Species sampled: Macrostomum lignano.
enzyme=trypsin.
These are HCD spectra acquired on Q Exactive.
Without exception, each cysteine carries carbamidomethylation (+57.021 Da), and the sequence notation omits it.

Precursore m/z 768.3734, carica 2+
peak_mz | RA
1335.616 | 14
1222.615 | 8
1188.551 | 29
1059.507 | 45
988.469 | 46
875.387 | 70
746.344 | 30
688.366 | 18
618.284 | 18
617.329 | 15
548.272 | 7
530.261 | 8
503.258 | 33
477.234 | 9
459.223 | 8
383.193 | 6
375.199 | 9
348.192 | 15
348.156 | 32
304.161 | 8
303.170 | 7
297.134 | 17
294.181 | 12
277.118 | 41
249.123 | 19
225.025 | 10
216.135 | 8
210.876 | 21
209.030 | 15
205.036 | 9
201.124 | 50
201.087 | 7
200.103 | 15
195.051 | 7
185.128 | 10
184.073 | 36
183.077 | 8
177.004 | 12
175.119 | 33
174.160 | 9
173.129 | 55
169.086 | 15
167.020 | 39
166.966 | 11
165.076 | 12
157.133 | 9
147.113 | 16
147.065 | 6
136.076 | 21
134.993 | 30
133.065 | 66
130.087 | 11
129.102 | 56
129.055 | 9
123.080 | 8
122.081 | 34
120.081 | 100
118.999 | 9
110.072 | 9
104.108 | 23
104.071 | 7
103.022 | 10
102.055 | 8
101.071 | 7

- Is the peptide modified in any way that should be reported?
  None to report.

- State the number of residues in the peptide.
  The peptide has 13 residues.

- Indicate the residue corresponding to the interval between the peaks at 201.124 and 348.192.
  The two peaks differ by 147.068; this matches phenylalanine (F), residue mass 147.068.

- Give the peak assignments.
  y1 (175.119); y2 (304.161); y3 (375.199); y4 (503.258); y5 (618.284); y6 (746.344); y7 (875.387); y8 (988.469); y9 (1059.507); y9^2 (530.261); y10 (1188.551); y11 (1335.616); b2 (201.124); b3 (348.192); b4 (477.234); b5 (548.272); b4-18 (459.223); a2 (173.129); int. AI-28 (157.133); int. EA-18 (183.077); int. AI (185.128); int. QA (200.103); int. EA (201.087); int. FE-28 (249.123); int. FE (277.118); int. FEA (348.156); Q immonium (101.071); E immonium (102.055); F immonium (120.081)

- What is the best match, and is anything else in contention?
  SLFEAIEQDQAER, very high

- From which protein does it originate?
  4-hydroxyphenylpyruvate dioxygenase (A0A1I8IMR3), residues 974 to 986 (shared; other genes: 4).

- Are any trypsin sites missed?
  The peptide contains none.

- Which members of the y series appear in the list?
  y1, y2, y3, y4, y5, y6, y7, y8, y9, y10 and y11.